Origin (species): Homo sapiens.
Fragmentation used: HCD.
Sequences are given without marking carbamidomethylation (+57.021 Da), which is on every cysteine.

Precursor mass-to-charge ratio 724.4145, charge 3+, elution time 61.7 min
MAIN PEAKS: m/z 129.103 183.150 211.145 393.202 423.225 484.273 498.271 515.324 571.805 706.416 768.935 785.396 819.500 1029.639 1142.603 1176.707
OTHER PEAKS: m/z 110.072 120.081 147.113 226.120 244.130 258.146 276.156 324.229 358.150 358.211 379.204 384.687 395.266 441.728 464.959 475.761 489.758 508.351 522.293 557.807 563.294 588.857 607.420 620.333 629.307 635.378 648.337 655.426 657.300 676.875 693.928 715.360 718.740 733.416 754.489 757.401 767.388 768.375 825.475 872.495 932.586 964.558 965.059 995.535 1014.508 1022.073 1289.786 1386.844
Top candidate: KDAIYGHPLFPLLALVFEK 99%
Formula: C107H163N23O25
Calculated monoisotopic mass: 2170.2190 Da
Precursor error: +1.2 ppm
Protein match: Homeobox protein Meis2 (MEIS2, O14770)
Taxon: Homo sapiens
Observed mass: 2170.222 Da
Residues whose order the peaks leave open: A3-I4, Y5-G6
Fragment ions: {"1029.639": "y9", "785.396": "b7", "498.271": "b9(2+)", "129.103": "y1-H2O", "211.145": "internal PL", "1176.707": "y10", "183.150": "internal PL-CO", "571.805": "b10(2+)", "819.500": "y7", "393.202": "b7(2+)", "423.225": "y3", "706.416": "y6", "768.935": "b14(2+)", "515.324": "y9(2+)", "1142.603": "b10", "1022.073": "y18(2+)", "1386.844": "y12", "358.211": "internal PLF", "110.072": "imm. H", "441.728": "b8(2+)", "522.293": "y4", "757.401": "a7", "965.059": "y17(2+)+i", "635.378": "y5", "508.351": "internal PLLAL", "607.420": "internal PLLALV", "932.586": "y8", "147.113": "y1", "648.337": "b6", "395.266": "internal PLLA", "588.857": "y10(2+)", "120.081": "imm. F", "964.558": "y17(2+)", "693.928": "y12(2+)", "676.875": "b12(2+)", "276.156": "y2", "244.130": "b2", "768.375": "b7-NH3", "733.416": "b13(2+)", "825.475": "b15(2+)", "258.146": "y2-H2O", "324.229": "internal PLL", "718.740": "precursor-NH3(3+)", "620.333": "b11(2+)", "995.535": "b9", "358.150": "internal YGH", "767.388": "b7-H2O", "489.758": "b9-NH3(2+)", "872.495": "y15(2+)", "226.120": "b2-H2O", "384.687": "b7-NH3(2+)", "1289.786": "y11", "563.294": "b10-NH3(2+)"}